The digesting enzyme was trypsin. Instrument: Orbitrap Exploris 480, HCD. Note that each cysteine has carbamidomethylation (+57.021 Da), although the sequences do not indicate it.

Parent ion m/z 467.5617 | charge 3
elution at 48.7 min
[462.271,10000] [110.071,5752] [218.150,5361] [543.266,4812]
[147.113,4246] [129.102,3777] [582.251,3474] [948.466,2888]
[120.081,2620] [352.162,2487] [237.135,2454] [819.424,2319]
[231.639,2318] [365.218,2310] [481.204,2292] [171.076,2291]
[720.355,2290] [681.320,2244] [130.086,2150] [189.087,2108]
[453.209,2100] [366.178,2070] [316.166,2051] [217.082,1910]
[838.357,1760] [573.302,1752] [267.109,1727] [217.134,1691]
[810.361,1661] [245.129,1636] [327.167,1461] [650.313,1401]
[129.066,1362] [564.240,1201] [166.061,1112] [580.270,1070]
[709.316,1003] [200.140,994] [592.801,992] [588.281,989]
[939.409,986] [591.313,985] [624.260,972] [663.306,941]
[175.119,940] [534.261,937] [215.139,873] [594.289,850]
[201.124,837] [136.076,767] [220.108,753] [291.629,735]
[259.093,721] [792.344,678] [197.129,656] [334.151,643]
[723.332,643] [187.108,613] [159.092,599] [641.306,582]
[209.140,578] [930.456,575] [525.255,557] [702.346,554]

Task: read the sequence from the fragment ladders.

The precursor, m/z 467.5617 with charge state 3+, has neutral mass 1399.663 Da.

The y series is read from the C-terminus and starts from water plus a proton (19.018):
y1 147.113: +128.095 = K
y2 218.150: +71.037 = A
y3 365.218: +147.068 = F
y4 462.271: +97.053 = P
y5 591.313: +129.042 = E
y6 720.355: +129.042 = E
y7 819.424: +99.069 = V
y8 948.466: +129.042 = E
The last y ion falls 452.20 short of MH+, which corresponds to a stretch of undetermined residues

Beginning at a proton (1.007), read the b ions from the N-terminus:
b2 217.082: +216.075 = a gap that could be D + T, or E + S
b4 453.209: +236.127 = a gap that could be H + V
b5 582.251: +129.042 = E
b6 681.320: +99.069 = V
b7 810.361: +129.041 = E
b8 939.409: +129.048 = E

The steps fix (216.075 Da)(236.127 Da)EVEEPFAK, where a mass stands for residues that they leave open.

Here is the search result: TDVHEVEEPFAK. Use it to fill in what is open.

216.075 = TD (calculated 216.075)
236.127 = VH (calculated 236.127)
Peptide mass: 1399.662 Da (calculated).

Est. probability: 99%
Peaks accounted for:
ion	m/z
immonium H	110.07
immonium F	120.08
y1-H2O+	129.10
y1-NH3+	130.09
y1+	147.11
a2+	189.09
y2-H2O+	200.14
y2-NH3+	201.12
internal VH-CO	209.14
b2+	217.08
internal PF-CO	217.13
y2+	218.15
y4++	231.64
internal VH	237.14
internal PF	245.13
internal EE	259.09
internal HE	267.11
b5++	291.63
internal PFA	316.17
internal DVH	352.16
y3+	365.22
internal VHE	366.18
b4+	453.21
y4+	462.27
internal DVHE	481.20
y9-H2O++	534.26
y9++	543.27
b5-H2O+	564.24
y5-H2O+	573.30
b5+	582.25
y5+	591.31
y10++	592.80
y11-H2O++	641.31
y11++	650.31
b6-H2O+	663.31
b6+	681.32
y6-H2O+	702.35
y6+	720.36
b7-H2O+	792.34
b7+	810.36
y7+	819.42
y8-H2O+	930.46
b8+	939.41
y8+	948.47